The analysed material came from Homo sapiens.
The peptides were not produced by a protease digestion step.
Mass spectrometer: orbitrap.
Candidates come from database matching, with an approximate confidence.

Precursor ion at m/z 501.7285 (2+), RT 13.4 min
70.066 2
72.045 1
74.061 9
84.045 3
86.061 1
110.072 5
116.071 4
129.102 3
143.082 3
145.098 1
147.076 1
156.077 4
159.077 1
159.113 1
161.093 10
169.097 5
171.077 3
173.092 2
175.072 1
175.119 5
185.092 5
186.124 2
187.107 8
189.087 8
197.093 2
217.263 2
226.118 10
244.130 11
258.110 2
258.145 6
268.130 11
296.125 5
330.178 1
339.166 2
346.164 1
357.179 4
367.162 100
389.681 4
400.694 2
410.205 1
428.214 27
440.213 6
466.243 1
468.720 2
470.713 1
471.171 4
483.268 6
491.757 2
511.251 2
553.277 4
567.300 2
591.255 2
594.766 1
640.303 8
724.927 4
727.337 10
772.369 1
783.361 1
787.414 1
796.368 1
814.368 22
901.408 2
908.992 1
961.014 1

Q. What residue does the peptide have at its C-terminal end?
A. It is arginine (R).

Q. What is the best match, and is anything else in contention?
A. TSSSSSYQR (99%)

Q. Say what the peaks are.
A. 74.06 is a1, 84.05 is immonium Q-NH3, 161.09 is a2, 171.08 is b2-H2O, 175.12 is y1, 189.09 is b2, 258.11 is b3-H2O, 268.13 is y4-H2O(2+), 466.24 is y3, 553.28 is y4, 640.30 is y5, 727.34 is y6, 796.37 is y7-H2O, 814.37 is y7, 901.41 is y8

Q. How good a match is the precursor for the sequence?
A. Theoretical m/z 501.7280; mass error +1.0 ppm.